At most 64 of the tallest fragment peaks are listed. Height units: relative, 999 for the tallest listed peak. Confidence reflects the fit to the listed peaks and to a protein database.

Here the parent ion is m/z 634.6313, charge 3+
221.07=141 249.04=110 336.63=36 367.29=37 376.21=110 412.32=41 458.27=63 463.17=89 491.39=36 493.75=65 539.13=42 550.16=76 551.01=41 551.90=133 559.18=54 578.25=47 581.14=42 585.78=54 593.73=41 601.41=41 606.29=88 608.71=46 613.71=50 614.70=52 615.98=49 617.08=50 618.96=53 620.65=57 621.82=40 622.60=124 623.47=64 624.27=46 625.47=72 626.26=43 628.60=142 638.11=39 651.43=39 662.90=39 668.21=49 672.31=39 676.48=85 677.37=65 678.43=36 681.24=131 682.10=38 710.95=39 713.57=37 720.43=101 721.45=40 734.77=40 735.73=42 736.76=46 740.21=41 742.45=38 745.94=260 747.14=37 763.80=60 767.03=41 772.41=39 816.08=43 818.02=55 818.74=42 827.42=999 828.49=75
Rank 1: TFYEDEMASHLDSK[+229.1629] - 99%
PTMs: a TMT 6/10/11-plex tag on K14 | Molecular formula: C80[13C]4H125N18[15N]O29S | Theoretical neutral mass: 1900.8716 Da | Error: +0.3 ppm | Matched intensity: 48% | Cleavages seen: 7 of 13 | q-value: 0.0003 | Protein match: A-kinase anchor protein 8-like (AKAP8L, Q9ULX6) | Organism: Homo sapiens | Observed mass: 1900.872 Da
What each peak is: y12 2+ 827.42; y11 2+ 745.94; parent-H2O 3+ 628.60; a2 221.07; y12 3+ 551.90; y10 2+ 681.24; y1 376.21; b2 249.04; b12 2+ 720.43; y2 463.17; b10 2+ 606.29; y3 578.25

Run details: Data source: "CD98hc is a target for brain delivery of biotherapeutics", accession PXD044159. Species sampled: Homo sapiens. The sample was digested using trypsin. The instrument in this experiment was Orbitrap Fusion; ions were fragmented by CID. Fragment m/z values are accurate only to about 0.5.